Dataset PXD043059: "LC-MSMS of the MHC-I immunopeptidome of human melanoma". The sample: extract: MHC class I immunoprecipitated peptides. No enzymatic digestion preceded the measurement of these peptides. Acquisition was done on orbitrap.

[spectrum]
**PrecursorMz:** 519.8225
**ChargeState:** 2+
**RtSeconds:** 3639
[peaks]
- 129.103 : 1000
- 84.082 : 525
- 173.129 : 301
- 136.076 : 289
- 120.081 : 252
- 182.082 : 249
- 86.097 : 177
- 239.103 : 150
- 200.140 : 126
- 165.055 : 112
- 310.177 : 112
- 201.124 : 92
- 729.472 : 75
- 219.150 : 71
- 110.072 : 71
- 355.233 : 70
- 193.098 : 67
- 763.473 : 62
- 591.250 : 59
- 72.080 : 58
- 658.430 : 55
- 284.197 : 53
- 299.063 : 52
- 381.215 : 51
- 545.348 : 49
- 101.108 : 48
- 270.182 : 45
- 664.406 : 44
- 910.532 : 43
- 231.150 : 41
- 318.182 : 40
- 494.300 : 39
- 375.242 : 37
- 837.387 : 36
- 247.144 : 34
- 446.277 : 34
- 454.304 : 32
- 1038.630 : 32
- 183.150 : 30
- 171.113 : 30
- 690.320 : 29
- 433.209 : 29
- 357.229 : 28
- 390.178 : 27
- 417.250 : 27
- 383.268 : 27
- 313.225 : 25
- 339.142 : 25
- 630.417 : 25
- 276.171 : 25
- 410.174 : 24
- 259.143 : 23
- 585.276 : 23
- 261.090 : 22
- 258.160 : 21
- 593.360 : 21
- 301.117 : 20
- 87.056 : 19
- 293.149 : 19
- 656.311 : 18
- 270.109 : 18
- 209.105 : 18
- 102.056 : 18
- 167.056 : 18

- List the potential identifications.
  KFVAVLAKY
Probability correct: 99%

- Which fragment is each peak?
  182.082,y1
310.177,y2
381.215,y3
494.300,y4
593.360,y5
664.406,y6
763.473,y7
910.532,y8
276.171,b2
375.242,b3
446.277,b4
545.348,b5
658.430,b6
729.472,b7
293.149,y2-NH3
258.160,b2-H2O
259.143,b2-NH3
357.229,b3-H2O
101.108,a1
1038.630,precursor
270.182,internal VAV
284.197,internal AVL
313.225,internal LAK
318.182,internal FVA
355.233,internal AVLA
383.268,internal VAVL
417.250,internal FVAV
72.080,imm. V
84.082,imm. K-NH3
86.097,imm. L/I
120.081,imm. F
136.076,imm. Y
Further peaks fit a co-eluting peptide: SLFVSNHAY [z=2] - b2 201.124, y3 390.178, y5 591.250, y6 690.320, y7 837.387